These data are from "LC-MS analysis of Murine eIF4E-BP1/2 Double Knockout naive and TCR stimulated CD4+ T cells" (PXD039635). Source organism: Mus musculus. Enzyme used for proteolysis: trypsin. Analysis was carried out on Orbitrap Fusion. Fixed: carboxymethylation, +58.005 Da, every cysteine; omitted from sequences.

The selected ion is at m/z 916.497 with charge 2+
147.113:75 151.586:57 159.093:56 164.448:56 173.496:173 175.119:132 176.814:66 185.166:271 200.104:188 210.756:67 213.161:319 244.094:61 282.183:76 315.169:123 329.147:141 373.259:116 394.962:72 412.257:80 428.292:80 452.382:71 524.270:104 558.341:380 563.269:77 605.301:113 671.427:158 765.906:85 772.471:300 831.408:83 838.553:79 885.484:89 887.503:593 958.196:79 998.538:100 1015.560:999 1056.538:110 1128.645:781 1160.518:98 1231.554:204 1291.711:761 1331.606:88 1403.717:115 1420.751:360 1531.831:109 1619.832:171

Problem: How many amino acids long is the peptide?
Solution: It has 16 residues.

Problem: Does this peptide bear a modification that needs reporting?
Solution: No, nothing to report.

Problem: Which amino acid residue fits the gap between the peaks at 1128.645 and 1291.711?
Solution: Gap of 163.066 observed, consistent with residue mass 163.063 for tyrosine (Y).

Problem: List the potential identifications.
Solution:
- LVAQEYLQDTLGQVVR, 99%

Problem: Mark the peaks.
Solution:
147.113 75 ?
151.586 57 ?
159.093 56 ?
164.448 56 ?
173.496 173 ?
175.119 132 y1
176.814 66 ?
185.166 271 a2
200.104 188 internal-AQ
210.756 67 ?
213.161 319 b2
244.094 61 internal-QD
282.183 76 ?
315.169 123 ?
329.147 141 internal-AQE
373.259 116 y3
394.962 72 ?
412.257 80 b4
428.292 80 ?
452.382 71 ?
524.270 104 b5-NH3
558.341 380 y5
563.269 77 ?
605.301 113 ?
671.427 158 y6
765.906 85 y13-H2O 2+
772.471 300 y7
831.408 83 ?
838.553 79 ?
885.484 89 ?
887.503 593 y8
958.196 79 ?
998.538 100 y9-NH3
1015.560 999 y9
1056.538 110 ?
1128.645 781 y10
1160.518 98 ?
1231.554 204 ?
1291.711 761 y11
1331.606 88 ?
1403.717 115 y12-NH3
1420.751 360 y12
1531.831 109 ?
1619.832 171 y14

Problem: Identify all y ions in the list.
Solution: y1, y3, y5, y6, y7, y8, y9, y10, y11, y12 and y14.

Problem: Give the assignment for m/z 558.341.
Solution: Peak m/z 558.341 -> y5: the last 5 residues (GQVVR), charge 1+.

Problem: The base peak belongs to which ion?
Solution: That peak, m/z 1015.560, is y9: the last 9 residues (QDTLGQVVR), charge 1+.